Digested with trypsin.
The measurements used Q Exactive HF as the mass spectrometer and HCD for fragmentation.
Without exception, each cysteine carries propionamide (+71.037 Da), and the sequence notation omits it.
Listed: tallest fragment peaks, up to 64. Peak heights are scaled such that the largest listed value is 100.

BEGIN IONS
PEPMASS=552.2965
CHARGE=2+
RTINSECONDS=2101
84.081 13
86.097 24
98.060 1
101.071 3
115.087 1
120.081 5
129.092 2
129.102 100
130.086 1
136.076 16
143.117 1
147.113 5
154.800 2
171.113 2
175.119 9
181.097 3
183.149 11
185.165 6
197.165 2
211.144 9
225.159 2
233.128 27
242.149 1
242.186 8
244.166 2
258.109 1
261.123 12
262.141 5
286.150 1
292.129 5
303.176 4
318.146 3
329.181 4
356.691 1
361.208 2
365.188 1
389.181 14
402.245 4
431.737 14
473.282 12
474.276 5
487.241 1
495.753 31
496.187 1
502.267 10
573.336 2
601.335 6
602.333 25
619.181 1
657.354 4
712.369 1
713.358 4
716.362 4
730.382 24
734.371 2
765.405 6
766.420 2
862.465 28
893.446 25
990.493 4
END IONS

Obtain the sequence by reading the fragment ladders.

Precursor m/z 552.2965, charge 2+, neutral mass 1102.578 Da.

y series, read from the C-terminus, starting from water plus a proton (19.018):
y1 175.119: +156.101 = R
y2 303.176: +128.057 = Q
y3 402.245: +99.069 = V
y4 473.282: +71.037 = A
y6 730.382: +257.100 = a mass that would fit A + W, or E + Q
y7 893.446: +163.064 = Y
y8 990.493: +97.047 = P
Last y ion to whole peptide (MH+): 113.09 = L/I

In the b series, reading runs from the N-terminus and begins at a proton (1.007):
b2 211.144: +210.137 = a mass that would fit L/I + P
b4 502.267: +291.123 = a mass that would fit Q + Y

Across the two ladders, b 502.267 to the complement of y 730.382: 128.06 = Q
Across the two ladders, b 502.267 to the complement of y 473.282: 129.04 = E

The spectrum is assigned to LPYQEAVQR, calculated mass 1102.577 Da. The masses do not tell L from I, so that choice is not read from the ladders.

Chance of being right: 99%
Peak labels:
86.10 → Imm-L/I
101.07 → Imm-Q
136.08 → Imm-Y
143.12 → int. AV-CO
171.11 → int. AV
175.12 → y1
183.15 → a2
211.14 → b2
233.13 → int. PY-CO
258.11 → int. QE
261.12 → int. PY
286.15 → y2-NH3
292.13 → int. YQ
303.18 → y2
356.69 → y6-H2O^2
389.18 → int. PYQ
402.25 → y3
473.28 → y4
487.24 → y8-NH3^2
495.75 → y8^2
502.27 → b4
712.37 → y6-H2O
713.36 → y6-NH3
730.38 → y6
893.45 → y7
990.49 → y8